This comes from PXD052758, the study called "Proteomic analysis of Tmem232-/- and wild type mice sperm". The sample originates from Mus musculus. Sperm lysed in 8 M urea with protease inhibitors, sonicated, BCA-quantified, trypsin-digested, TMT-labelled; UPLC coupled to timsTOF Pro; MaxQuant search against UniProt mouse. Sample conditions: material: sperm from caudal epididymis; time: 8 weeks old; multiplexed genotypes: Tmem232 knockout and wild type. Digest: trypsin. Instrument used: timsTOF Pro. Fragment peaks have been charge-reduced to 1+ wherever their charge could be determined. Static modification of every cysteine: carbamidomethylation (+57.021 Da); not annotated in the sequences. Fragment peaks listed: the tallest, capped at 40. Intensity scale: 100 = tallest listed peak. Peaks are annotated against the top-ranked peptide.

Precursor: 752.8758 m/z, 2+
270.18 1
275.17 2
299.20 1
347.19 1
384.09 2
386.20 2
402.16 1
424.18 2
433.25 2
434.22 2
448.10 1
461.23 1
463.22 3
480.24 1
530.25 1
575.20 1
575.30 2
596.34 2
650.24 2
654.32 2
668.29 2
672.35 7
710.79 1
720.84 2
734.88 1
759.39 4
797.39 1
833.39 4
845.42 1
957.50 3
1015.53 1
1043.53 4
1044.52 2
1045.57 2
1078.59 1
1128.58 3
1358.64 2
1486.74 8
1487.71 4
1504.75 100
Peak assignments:
y_3 +AEK	347.19
y_5 +IN(deam)	575.30
y_6 +P	672.35
y_7 +S	759.39
y_9 +PT	957.50
y_10 +S	1044.52
b_5	461.23
b_9	833.39
b_11 +PI	1043.53
b_14 +N(deam)AE	1358.64
b_4-18	386.20
b_6-18	530.25
a_3	275.17
a_11	1015.53
parent	1504.75
Suggested sequence: KSSTGSPTSPIN(deam)AEK (0.98)
PTMs: deamidation on N12 | Elemental formula: C62H105N17O26 | Share of listed intensity explained: 74% | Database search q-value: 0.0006 | Measured neutral mass: 1503.737 Da